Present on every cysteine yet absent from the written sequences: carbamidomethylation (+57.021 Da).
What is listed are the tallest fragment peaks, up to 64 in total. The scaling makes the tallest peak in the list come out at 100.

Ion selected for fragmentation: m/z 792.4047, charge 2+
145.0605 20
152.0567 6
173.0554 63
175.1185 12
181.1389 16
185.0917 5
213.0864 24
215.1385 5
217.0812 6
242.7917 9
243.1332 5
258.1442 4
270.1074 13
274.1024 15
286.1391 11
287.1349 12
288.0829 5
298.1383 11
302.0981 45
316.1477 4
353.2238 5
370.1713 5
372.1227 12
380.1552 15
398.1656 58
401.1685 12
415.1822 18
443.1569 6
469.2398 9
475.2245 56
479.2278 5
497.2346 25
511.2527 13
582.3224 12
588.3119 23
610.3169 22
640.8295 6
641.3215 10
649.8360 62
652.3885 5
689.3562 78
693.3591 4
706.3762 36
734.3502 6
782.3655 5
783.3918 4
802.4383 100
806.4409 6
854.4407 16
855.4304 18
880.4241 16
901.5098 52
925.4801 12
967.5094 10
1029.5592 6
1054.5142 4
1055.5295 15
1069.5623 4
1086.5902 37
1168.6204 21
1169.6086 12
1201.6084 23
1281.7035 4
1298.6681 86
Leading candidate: [Carbamyl]-ELPDGQVITIGNER (0.99)
Error: -0.2 ppm
Residues the ladder does not order: G11-E13
Fragment annotation:
145.0605 20 a1
152.0567 6 n/a
173.0554 63 b1
175.1185 12 y1
181.1389 16 n/a
185.0917 5 internal PD-CO
213.0864 24 internal PD
215.1385 5 internal IT
217.0812 6 n/a
242.7917 9 n/a
243.1332 5 n/a
258.1442 4 a2
270.1074 13 internal PDG
274.1024 15 n/a
286.1391 11 b2
287.1349 12 y2-NH3
288.0829 5 n/a
298.1383 11 n/a
302.0981 45 n/a
316.1477 4 n/a
353.2238 5 n/a
370.1713 5 n/a
372.1227 12 n/a
380.1552 15 n/a
398.1656 58 internal PDGQ
401.1685 12 n/a
415.1822 18 n/a
443.1569 6 n/a
469.2398 9 n/a
475.2245 56 y4
479.2278 5 n/a
497.2346 25 internal PDGQV
511.2527 13 n/a
582.3224 12 n/a
588.3119 23 y5
610.3169 22 internal PDGQVI
640.8295 6 y12-H2O 2+
641.3215 10 y12-NH3 2+
649.8360 62 y12 2+
652.3885 5 n/a
689.3562 78 y6
693.3591 4 n/a
706.3762 36 y13 2+
734.3502 6 n/a
782.3655 5 b7
783.3918 4 p-H2O 2+
802.4383 100 y7
806.4409 6 n/a
854.4407 16 n/a
855.4304 18 n/a
880.4241 16 n/a
901.5098 52 y8
925.4801 12 n/a
967.5094 10 n/a
1029.5592 6 y9
1054.5142 4 n/a
1055.5295 15 n/a
1069.5623 4 y10-NH3
1086.5902 37 y10
1168.6204 21 n/a
1169.6086 12 n/a
1201.6084 23 y11
1281.7035 4 n/a
1298.6681 86 y12

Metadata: The material is from Homo sapiens. Sample conditions: strain: HCA2-hTert; material: primary fibroblasts; genotype: wild type; treatment: heavy SILAC labeling (13C6 Arg, 13C6 Lys); time: 4 days of labeling; medium: SILAC MEM with 15% dialyzed FBS; setting: confluent quiescent culture; fraction: 2. Ions fragmented via HCD.